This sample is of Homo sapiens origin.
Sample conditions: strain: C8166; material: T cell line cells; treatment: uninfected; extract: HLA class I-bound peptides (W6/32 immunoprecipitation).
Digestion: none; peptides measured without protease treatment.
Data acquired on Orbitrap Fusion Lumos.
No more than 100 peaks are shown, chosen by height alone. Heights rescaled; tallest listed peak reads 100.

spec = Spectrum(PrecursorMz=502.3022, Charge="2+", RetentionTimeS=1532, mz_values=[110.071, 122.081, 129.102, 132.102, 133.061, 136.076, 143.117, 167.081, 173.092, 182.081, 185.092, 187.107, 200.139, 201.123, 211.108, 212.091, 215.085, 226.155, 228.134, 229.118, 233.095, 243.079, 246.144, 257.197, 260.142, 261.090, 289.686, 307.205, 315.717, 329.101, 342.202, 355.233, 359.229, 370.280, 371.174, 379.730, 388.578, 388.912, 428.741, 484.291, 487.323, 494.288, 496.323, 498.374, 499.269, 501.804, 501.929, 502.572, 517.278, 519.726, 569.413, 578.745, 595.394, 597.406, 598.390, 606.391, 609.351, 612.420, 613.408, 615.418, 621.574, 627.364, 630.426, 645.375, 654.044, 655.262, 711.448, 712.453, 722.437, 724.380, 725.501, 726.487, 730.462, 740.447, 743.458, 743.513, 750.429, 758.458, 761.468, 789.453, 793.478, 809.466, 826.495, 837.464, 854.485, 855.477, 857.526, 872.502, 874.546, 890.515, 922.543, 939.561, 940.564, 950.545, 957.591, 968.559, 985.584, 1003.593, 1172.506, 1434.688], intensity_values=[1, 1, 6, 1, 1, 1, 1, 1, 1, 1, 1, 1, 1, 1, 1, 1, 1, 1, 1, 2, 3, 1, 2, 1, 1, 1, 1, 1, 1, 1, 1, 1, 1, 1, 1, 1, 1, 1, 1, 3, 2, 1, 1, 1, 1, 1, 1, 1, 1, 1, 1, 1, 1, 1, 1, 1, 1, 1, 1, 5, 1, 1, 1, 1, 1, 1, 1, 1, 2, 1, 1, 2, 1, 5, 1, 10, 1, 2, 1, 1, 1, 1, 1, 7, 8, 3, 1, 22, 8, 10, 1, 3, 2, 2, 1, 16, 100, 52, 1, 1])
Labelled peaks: y1 132.102, y2-H2O 228.134, y2-NH3 229.118, a2 233.095, b2-H2O 243.079, y2 246.144, b2 261.090, y3-NH3 342.202, y3 359.229, internal KKI 370.280, b3-H2O 371.174, b6 2+ 379.730, y4 487.323, internal KKKI 498.374, b4-H2O 499.269, b4 517.278, y5-NH3 598.390, y5 615.418, b5-H2O 627.364, b5 645.375, y6-NH3 726.487, a6 730.462, b6-H2O 740.447, y6 743.513, b6 758.458, b7-H2O 854.485, b7-NH3 855.477, y7-NH3 857.526, b7 872.502, y7 874.546, precursor 1003.593
Candidates:
1. EMKKKINL, 99%
Molecular formula: C44H82N12O12S
Precursor error: +0.3 ppm
Intensity explained: 44%
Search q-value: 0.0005
Species: Homo sapiens
Measured neutral mass: 1002.590 Da